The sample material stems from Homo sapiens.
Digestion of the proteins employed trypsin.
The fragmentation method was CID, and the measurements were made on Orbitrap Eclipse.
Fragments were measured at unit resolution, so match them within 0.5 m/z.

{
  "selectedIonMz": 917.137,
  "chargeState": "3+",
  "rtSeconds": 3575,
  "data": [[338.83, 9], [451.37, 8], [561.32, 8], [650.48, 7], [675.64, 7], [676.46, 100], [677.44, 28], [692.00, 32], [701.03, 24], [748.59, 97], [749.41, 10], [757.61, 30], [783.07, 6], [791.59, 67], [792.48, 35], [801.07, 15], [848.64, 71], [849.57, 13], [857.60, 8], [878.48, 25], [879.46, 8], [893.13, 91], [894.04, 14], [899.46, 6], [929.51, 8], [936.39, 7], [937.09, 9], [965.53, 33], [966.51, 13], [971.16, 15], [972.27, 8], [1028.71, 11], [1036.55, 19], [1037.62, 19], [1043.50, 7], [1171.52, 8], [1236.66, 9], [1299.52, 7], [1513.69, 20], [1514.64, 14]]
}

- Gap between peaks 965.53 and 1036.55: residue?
  The residue mass of alanine (A) is 71.04, which matches the gap of 71.02.

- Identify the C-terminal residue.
  K (lysine).

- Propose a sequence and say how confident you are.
  - (tmtpro)-SYEC(cam)QAQQTISLASSDPQK(tmtpro) (prob. 0.99)

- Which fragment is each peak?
  451.37 (y1+), 676.46 (y3+), 338.83 (y3++), 791.59 (y4+), 878.48 (y5+), 965.53 (y6+), 1036.55 (y7+), 1236.66 (y9+), 675.64 (y10++), 1043.50 (b6+), 1171.52 (b7+), 1299.52 (b8+), 650.48 (b8++), 701.03 (b9++), 1513.69 (b10+), 757.61 (b10++), 801.07 (b11++), 857.60 (b12++), 893.13 (b13++), 936.39 (b14++), 1037.62 (b16++), 561.32 (y2-H2O+), 692.00 (b9-H2O++), 748.59 (b10-H2O++), 848.64 (b12-H2O++), 971.16 (b15-H2O++), 1028.71 (b16-H2O++), 677.44 (y3+ iso1), 792.48 (y4+ iso1), 879.46 (y5+ iso1), 966.51 (y6+ iso1), 1514.64 (b10+ iso1)

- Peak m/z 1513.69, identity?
  For m/z 1513.69, the assignment is b10+: the first 10 residues (SYECQAQQTI), charge 1+.

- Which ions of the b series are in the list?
  b6, b7, b8, b9, b10, b11, b12, b13, b14 and b16.

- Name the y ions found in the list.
  y1, y3, y4, y5, y6, y7, y9 and y10.